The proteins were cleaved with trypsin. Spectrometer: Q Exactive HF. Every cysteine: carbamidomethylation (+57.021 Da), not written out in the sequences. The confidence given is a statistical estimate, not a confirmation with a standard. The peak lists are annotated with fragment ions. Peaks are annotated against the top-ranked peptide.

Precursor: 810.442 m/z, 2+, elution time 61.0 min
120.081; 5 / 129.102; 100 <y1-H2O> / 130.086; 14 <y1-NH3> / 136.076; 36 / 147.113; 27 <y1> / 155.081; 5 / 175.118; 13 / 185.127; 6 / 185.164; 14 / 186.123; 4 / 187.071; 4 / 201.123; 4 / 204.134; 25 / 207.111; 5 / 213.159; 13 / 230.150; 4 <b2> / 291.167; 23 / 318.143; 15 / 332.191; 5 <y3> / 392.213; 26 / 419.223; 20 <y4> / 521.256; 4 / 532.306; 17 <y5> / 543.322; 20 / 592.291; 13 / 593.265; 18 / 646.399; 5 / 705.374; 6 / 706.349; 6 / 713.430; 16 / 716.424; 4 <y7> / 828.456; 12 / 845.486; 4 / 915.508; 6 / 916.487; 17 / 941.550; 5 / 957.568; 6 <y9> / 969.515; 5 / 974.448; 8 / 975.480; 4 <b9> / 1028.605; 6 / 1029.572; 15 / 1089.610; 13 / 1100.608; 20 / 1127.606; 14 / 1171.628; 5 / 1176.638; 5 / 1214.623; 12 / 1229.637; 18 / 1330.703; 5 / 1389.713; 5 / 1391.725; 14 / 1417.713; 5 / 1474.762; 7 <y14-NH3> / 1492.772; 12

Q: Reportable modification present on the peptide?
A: No.

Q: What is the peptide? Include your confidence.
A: KTTNSMIQAILSGQK 0.98
Likely interfering peptide: SFRSDLPLLAETSGK, 2+, precursor 810.94. Ions: 204.134 y2; 291.167 y3; 392.213 y4; 521.256 y5; 592.291 y6; 593.265 b5; 705.374 y7; 706.349 b6; 915.508 y9; 916.487 b8; 1029.572 b9; 1100.608 b10